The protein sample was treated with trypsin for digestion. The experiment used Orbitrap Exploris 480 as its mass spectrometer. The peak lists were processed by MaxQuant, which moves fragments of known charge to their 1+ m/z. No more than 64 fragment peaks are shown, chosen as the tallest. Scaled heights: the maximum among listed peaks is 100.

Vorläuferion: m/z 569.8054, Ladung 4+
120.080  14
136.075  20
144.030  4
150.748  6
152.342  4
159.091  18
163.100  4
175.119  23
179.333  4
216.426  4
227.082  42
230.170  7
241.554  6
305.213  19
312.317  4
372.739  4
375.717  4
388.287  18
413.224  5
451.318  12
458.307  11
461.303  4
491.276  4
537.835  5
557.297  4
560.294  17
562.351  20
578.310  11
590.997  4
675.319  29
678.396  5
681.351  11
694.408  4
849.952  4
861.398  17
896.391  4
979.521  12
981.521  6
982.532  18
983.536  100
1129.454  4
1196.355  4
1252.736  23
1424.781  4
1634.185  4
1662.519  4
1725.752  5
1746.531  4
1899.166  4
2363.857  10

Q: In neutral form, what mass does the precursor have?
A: Evaluating 4 × (m/z − 1.00728) gives 2275.192 Da.

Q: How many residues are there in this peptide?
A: 13 amino acid residues.

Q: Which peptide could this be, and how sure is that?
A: [TMTpro]-GESLK[TMTpro]EYWDFTHR - very strong

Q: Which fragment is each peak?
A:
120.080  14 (imm F)
136.075  20 (imm Y)
144.030  4 (?)
150.748  6 (?)
152.342  4 (?)
159.091  18 (imm W)
163.100  4 (?)
175.119  23 (y1)
179.333  4 (?)
216.426  4 (?)
227.082  42 (?)
230.170  7 (?)
241.554  6 (?)
305.213  19 (whole tag)
312.317  4 (?)
372.739  4 (?)
375.717  4 (?)
388.287  18 (?)
413.224  5 (y3)
451.318  12 (?)
458.307  11 (?)
461.303  4 (?)
491.276  4 (b2)
537.835  5 (?)
557.297  4 (?)
560.294  17 (y4)
562.351  20 (b5++)
578.310  11 (b3)
590.997  4 (?)
675.319  29 (y5)
678.396  5 (?)
681.351  11 (?)
694.408  4 (?)
849.952  4 (y10++)
861.398  17 (y6)
896.391  4 (?)
979.521  12 (?)
981.521  6 (?)
982.532  18 (?)
983.536  100 (?)
1129.454  4 (?)
1196.355  4 (?)
1252.736  23 (b6)
1424.781  4 (?)
1634.185  4 (?)
1662.519  4 (?)
1725.752  5 (?)
1746.531  4 (?)
1899.166  4 (?)
2363.857  10 (?)

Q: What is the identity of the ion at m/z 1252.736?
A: m/z 1252.736: b6, the first 6 residues (GESLKE), charge 1+.

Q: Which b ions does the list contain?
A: b2, b3, b5 and b6.

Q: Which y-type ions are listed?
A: y1, y3, y4, y5, y6 and y10.